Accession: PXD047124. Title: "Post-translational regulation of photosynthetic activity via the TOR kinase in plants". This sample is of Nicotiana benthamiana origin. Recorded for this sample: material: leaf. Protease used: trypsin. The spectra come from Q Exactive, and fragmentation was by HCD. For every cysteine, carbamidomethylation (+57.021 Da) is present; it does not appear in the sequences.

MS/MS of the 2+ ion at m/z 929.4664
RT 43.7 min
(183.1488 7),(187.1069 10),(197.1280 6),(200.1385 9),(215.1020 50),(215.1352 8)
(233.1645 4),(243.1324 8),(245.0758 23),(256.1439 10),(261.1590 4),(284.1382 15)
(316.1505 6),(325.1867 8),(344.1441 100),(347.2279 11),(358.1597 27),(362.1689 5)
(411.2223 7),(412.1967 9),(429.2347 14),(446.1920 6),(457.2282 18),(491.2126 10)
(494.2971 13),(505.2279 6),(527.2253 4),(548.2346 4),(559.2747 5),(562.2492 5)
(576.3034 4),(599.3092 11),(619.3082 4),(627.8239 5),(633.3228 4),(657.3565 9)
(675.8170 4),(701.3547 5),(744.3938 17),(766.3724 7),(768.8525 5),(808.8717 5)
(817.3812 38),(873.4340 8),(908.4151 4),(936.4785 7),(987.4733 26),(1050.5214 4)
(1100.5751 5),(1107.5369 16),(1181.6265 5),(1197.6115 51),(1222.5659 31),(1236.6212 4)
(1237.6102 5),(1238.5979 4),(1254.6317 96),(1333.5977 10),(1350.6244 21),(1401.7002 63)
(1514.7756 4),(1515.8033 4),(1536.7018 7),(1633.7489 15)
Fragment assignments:
347.23  y3 +SIK
494.30  y4 +F
657.36  y5 +Y
744.39  y6 +S
873.43  y7 +E
987.47  y8 +N
1197.61  y10 +PI
599.31  y10 2+
1254.63  y11 +G
627.82  y11 2+
1401.70  y12 +F
701.35  y12 2+
1514.78  y13 +I
215.10  b2 +VD
344.14  b3 +E
457.23  b4 +I
1236.62  y11-H2O
1237.61  y11-NH3
619.31  y11-NH3 2+
187.11  a2
316.15  a3
429.23  a4
233.16  int. IF-CO
243.13  int. EI
245.08  int. DE
261.16  int. IF
325.19  int. PIN
358.16  int. DEI
505.23  int. DEIF
Suggested sequence: VDEIFGPINESYFSIK
Match probability: 99%
Mods: none; Elemental formula: C87H128N18O27; Error: -0.7 ppm; Backbone bonds with an ion: 11 of 15; Precursor neutral mass: 1856.918 Da; Residues whose order the peaks leave open: V1-D2, P7-I8, S14-K16